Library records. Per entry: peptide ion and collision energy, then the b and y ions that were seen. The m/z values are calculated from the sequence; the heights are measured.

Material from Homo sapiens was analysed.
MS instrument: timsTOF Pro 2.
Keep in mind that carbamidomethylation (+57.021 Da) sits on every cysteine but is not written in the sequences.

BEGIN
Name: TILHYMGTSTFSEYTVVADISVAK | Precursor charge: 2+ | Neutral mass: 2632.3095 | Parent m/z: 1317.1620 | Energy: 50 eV
x=404.250 y=182 y4
x=465.282 y=1000 b4
x=517.334 y=964 y5
x=628.345 y=836 b5
x=632.361 y=727 y6
x=703.398 y=382 y7
x=759.386 y=418 b6
x=802.467 y=382 y8
x=816.407 y=182 b7
x=901.535 y=218 y9
x=917.455 y=418 b8
x=1002.583 y=673 y10
x=1105.535 y=436 b10
x=1165.646 y=182 y11
END

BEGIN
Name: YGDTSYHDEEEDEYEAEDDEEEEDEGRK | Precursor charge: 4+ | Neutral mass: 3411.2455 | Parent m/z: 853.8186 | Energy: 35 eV
x=360.235 y=904 y3
x=470.178 y=750 b8 2+
x=560.741 y=692 y9 2+
x=599.220 y=711 b10 2+
x=663.741 y=192 b11 2+
x=721.255 y=846 b12 2+
x=733.348 y=942 y6
x=740.290 y=885 y12 2+
x=775.808 y=1000 y13 2+
x=785.776 y=769 b13 2+
x=840.329 y=846 y14 2+
x=862.390 y=808 y7
x=867.308 y=192 b14 2+
x=931.829 y=942 b15 2+
END

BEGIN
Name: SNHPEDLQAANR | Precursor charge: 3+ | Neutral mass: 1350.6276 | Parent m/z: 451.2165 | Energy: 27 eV
x=339.141 y=597 b3
x=360.199 y=522 y3
x=397.177 y=582 b7 2+
x=431.236 y=1000 y4
x=559.295 y=687 y5
x=565.237 y=358 b5
x=680.263 y=836 b6
x=793.348 y=806 b7
x=921.406 y=164 b8
END

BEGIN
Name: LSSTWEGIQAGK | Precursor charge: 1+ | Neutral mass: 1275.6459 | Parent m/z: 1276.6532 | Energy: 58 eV
x=403.230 y=444 y4
x=516.314 y=333 y5
x=573.336 y=1000 y6
x=575.282 y=231 b5
x=702.378 y=481 y7
x=704.325 y=435 b6
x=761.346 y=250 b7
x=874.430 y=621 b8
x=888.457 y=315 y8
x=989.505 y=194 y9
x=1002.489 y=250 b9
x=1073.526 y=361 b10
x=1076.537 y=296 y10
x=1130.548 y=194 b11
x=1163.569 y=111 y11
END

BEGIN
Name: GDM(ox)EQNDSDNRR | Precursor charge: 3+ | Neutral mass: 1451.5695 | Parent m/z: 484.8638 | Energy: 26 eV
x=320.091 y=364 b3
x=324.165 y=610 y5 2+
x=331.220 y=390 y2
x=381.678 y=1000 y6 2+
x=438.700 y=493 y7 2+
x=445.263 y=312 y3
x=502.729 y=753 y8 2+
x=567.250 y=870 y9 2+
x=577.192 y=143 b5
x=640.768 y=701 y10 2+
x=698.281 y=610 y11 2+
END

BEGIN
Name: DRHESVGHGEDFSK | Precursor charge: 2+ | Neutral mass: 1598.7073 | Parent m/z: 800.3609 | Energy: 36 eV
x=381.213 y=851 y3
x=496.240 y=958 y4
x=625.283 y=213 y5
x=682.304 y=830 y6
x=724.337 y=234 b6
x=876.385 y=234 y8
x=1191.528 y=1000 y11
END

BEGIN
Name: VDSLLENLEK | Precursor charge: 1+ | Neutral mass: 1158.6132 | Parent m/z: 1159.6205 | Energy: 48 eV
x=389.239 y=375 y3
x=503.282 y=946 y4
x=528.303 y=1000 b5
x=632.325 y=357 y5
x=745.409 y=232 y6
x=771.388 y=750 b7
x=858.493 y=839 y7
x=884.472 y=196 b8
x=945.525 y=482 y8
x=1013.515 y=357 b9
END

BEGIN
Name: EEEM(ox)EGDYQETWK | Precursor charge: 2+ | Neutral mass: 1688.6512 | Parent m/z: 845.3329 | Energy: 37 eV
x=259.092 y=494 b2
x=333.192 y=1000 y2
x=388.135 y=337 b3
x=434.240 y=461 y3
x=535.170 y=259 b4
x=563.282 y=674 y4
x=664.213 y=506 b5
x=691.341 y=416 y5
x=854.404 y=259 y6
x=969.431 y=697 y7
x=999.325 y=247 b8
x=1026.453 y=618 y8
x=1256.426 y=348 b10
x=1302.531 y=135 y10
END